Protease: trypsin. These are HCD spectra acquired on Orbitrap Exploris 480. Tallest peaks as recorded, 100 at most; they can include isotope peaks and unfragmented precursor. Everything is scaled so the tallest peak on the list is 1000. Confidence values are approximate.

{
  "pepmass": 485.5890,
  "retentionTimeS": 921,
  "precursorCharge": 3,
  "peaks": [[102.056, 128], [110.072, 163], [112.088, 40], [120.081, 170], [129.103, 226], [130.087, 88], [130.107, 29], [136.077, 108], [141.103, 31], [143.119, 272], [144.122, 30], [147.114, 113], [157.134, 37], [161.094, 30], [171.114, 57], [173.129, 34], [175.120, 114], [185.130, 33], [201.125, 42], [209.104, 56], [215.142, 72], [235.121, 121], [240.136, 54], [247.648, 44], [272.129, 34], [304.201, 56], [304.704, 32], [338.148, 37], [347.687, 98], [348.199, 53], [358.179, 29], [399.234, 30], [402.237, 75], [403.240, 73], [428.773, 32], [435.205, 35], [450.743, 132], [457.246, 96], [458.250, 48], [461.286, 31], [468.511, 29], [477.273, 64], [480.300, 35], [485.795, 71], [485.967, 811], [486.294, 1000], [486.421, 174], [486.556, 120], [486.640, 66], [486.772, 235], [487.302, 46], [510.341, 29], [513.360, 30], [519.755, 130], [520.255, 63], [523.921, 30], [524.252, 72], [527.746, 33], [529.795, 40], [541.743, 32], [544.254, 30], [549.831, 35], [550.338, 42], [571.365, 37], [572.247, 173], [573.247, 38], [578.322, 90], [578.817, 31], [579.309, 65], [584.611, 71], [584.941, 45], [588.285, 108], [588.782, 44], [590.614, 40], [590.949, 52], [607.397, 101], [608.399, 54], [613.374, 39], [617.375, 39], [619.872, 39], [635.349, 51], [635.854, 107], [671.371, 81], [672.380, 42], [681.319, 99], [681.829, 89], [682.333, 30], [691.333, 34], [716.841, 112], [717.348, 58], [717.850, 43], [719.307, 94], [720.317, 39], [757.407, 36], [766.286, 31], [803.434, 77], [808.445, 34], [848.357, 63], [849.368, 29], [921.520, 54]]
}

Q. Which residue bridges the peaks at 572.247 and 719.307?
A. A residue mass of 147.068, that of phenylalanine (F), matches the observed gap of 147.060.

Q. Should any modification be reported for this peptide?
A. No, nothing to report.

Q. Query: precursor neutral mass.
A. Take the m/z, subtract 1.00728, multiply what remains by 3, and you get 1453.745 Da.

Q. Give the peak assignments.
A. 147.114 -> y1 +K | 510.341 -> y4 +HII | 607.397 -> y5 +P | 304.201 -> y5++ | 572.247 -> b5 | 719.307 -> b6 +F | 848.357 -> b7 +E | 541.743 -> b9++ +PH | 129.103 -> y1-H2O | 130.087 -> y1-NH3 | 358.179 -> a3 | 544.254 -> a5 | 461.286 -> int(PHII) | 102.056 -> imm. E | 110.072 -> imm. H | 112.088 -> imm. R-NH3 | 120.081 -> imm. F | 130.107 -> y1-H2O isotope | 304.704 -> y5++ isotope | 573.247 -> b5 isotope | 608.399 -> y5 isotope | 849.368 -> b7 isotope

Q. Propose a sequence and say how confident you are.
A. DRNGEFEPHIIK
Match confidence: high, 99%

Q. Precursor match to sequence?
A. Expected m/z 485.5844; deviation +9.5 ppm.

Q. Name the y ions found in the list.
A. y1, y4 and y5.

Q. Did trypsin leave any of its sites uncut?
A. 1, after R2.

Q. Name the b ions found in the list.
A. b5, b6, b7 and b9.